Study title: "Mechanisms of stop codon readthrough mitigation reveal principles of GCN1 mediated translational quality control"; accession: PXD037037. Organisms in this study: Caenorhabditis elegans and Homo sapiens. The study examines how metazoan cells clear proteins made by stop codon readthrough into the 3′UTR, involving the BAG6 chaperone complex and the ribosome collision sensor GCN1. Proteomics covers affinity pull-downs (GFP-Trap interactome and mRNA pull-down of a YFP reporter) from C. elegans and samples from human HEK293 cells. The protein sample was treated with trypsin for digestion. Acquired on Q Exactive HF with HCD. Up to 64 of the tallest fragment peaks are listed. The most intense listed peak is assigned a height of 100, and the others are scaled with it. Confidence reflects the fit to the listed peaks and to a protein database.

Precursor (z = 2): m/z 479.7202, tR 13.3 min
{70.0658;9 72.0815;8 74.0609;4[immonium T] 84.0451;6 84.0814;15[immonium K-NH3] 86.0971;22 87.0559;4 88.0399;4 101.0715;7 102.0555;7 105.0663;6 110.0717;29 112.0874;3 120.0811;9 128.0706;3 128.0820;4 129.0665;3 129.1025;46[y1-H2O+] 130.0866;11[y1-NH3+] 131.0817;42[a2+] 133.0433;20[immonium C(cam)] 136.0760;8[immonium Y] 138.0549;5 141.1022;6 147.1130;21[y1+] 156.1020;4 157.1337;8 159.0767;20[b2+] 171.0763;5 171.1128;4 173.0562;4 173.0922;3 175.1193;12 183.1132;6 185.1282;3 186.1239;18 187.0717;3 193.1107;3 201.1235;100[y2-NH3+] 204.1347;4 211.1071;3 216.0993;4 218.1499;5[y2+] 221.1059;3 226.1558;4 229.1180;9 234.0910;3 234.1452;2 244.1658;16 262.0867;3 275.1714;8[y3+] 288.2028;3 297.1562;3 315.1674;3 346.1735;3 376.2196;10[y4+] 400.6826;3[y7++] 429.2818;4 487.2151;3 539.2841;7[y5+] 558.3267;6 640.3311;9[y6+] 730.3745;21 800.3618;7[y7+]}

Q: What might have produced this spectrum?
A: SAC[+57.0215]TYTGAK (confidence 0.99)

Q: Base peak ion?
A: m/z 201.1235 = y2-NH3+; the last 2 residues (AK), charge 1+ after loss of ammonia.

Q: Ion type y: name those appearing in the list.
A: y1, y2, y3, y4, y5, y6 and y7.

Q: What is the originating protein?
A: GMP reductase (gmpr-1, O16294, Caenorhabditis elegans), residues 315 to 323.

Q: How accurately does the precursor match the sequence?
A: Calc. m/z 479.7186, error +3.4 ppm.